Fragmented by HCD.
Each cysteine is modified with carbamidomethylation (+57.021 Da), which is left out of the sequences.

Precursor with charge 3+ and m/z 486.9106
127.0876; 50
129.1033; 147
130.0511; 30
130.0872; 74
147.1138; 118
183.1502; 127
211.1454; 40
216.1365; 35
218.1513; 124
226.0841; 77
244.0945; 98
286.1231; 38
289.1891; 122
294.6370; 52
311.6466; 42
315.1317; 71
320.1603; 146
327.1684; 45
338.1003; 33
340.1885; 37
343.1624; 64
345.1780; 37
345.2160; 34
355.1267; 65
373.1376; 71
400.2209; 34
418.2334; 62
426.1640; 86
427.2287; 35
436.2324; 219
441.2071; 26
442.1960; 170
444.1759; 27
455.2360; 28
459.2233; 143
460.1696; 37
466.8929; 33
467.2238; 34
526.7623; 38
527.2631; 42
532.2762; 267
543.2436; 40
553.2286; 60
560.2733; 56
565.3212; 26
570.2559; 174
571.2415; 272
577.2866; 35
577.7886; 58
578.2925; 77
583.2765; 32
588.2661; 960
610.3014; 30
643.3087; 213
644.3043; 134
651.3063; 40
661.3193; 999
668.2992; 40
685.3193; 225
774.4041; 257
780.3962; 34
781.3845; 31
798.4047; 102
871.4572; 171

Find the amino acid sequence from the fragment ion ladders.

Precursor (3+) at m/z 486.9106: neutral mass 1457.710 Da.

y ladder from the C-terminus, baseline water + proton = 19.018:
y1 147.1138: +128.0960 = K
y2 218.1513: +71.0375 = A
y3 289.1891: +71.0378 = A
y4 418.2334: +129.0443 = E
y5 532.2762: +114.0428 = N
y6 661.3193: +129.0431 = E
y7 774.4041: +113.0848 = L/I
y8 871.4572: +97.0531 = P
From the end of the y ladder to the whole peptide (MH+): 587.26 = a gap, not read here

b ions in order from the N-terminus, measured from a proton (1.007):
b2 216.1365: +215.1292 = a gap that could be K + S
b3 345.1780: +129.0415 = E
b4 459.2233: +114.0453 = N
b5 588.2661: +129.0428 = E
b6 685.3193: +97.0532 = P
b7 798.4047: +113.0854 = L/I

What the steps support is {215.1292}ENEPLENEAAK; they leave the rest open. Each L may be isoleucine.

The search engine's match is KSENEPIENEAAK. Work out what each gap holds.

215.1292 = KS (calculated 215.127)
Peptide mass: 1457.700 Da (calculated).

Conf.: 99%
Assigned peaks:
m/z 129.1033: y1-H2O
m/z 130.0872: y1-NH3
m/z 147.1138: y1
m/z 183.1502: int PI-CO
m/z 211.1454: int PI
m/z 216.1365: b2
m/z 218.1513: y2
m/z 226.0841: int EN-H2O
m/z 244.0945: int EN
m/z 286.1231: b5-NH3 2+
m/z 289.1891: y3
m/z 294.6370: b5 2+
m/z 315.1317: int NEA
m/z 327.1684: b3-H2O
m/z 340.1885: int EPI
m/z 343.1624: b6 2+
m/z 345.1780: b3
m/z 355.1267: int ENE-H2O
m/z 373.1376: int ENE
m/z 400.2209: y4-H2O
m/z 418.2334: y4
m/z 427.2287: y8-H2O 2+
m/z 436.2324: y8 2+
m/z 441.2071: b4-H2O
m/z 442.1960: b4-NH3
m/z 444.1759: int ENEA
m/z 459.2233: b4
m/z 460.1696: int SENE
m/z 532.2762: y5
m/z 560.2733: a5
m/z 570.2559: b5-H2O
m/z 571.2415: b5-NH3
m/z 583.2765: int PIENE
m/z 588.2661: b5
m/z 643.3087: y6-H2O
m/z 661.3193: y6
m/z 668.2992: b6-NH3
m/z 685.3193: b6
m/z 774.4041: y7
m/z 780.3962: b7-H2O
m/z 781.3845: b7-NH3
m/z 798.4047: b7
m/z 871.4572: y8